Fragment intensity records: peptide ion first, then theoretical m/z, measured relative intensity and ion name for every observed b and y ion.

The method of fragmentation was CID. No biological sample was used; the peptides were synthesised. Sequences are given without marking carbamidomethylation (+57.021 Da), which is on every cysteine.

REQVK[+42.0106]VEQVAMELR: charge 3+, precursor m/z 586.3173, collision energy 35
1074.561[2] [y9]
1039.553[4] [b8]
975.493[6] [y8]
911.495[5] [b7]
846.450[13] [y7]
791.917[12] [b13++]
782.452[11] [b6]
736.401[2] [y12++]
735.375[21] [b12++]
718.392[14] [y6]
683.383[9] [b5]
672.371[3] [y11++]
670.853[18] [b11++]
622.837[2] [y10++]
619.323[55] [y5]
605.333[48] [b10++]
569.814[100] [b9++]
548.286[34] [y4]
537.784[6] [y9++]
520.280[28] [b8++]
513.278[5] [b4]
488.250[5] [y8++]
456.251[17] [b7++]
423.729[4] [y7++]
417.246[12] [y3]
414.210[2] [b3]
391.730[6] [b6++]
359.699[3] [y6++]
342.195[10] [b5++]
288.203[7] [y2]
286.151[1] [b2]
175.119[2] [y1]

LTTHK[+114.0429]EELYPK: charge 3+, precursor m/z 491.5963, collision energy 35
1020.536[2] [y7]
953.469[1] [b7]
778.398[4] [y6]
695.383[1] [b5]
680.349[83] [y10++]
663.838[8] [b10++]
649.356[13] [y5]
629.825[100] [y9++]
615.312[15] [b9++]
579.301[9] [y8++]
533.780[7] [b8++]
520.313[14] [y4]
510.772[10] [y7++]
477.238[18] [b7++]
453.246[19] [b4]
412.717[14] [b6++]
407.229[10] [y3]
389.703[2] [y6++]
348.195[2] [b5++]
244.166[11] [y2]
215.139[11] [b2]

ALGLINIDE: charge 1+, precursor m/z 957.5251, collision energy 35
886.488[2] [y8]
810.472[48] [b8]
773.404[13] [y7]
716.383[3] [y6]
695.445[100] [b7]
603.298[10] [y5]
582.361[35] [b6]
490.214[8] [y4]
468.318[17] [b5]
355.234[9] [b4]

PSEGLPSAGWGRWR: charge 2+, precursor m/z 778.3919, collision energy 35
1381.665[7] [b13]
1195.585[6] [b12]
1072.544[22] [y9]
1039.484[1] [b11]
975.491[3] [y8]
888.459[3] [y7]
817.422[5] [y6]
760.400[17] [y5]
739.362[2] [b8]
729.865[10] [y13++]
691.336[2] [b13++]
686.349[7] [y12++]
668.325[1] [b7]
621.828[100] [y11++]
593.317[4] [y10++]
581.293[1] [b6]
574.321[3] [y4]
536.775[18] [y9++]
484.240[7] [b5]
371.156[6] [b4]
361.198[6] [y2]
314.135[3] [b3]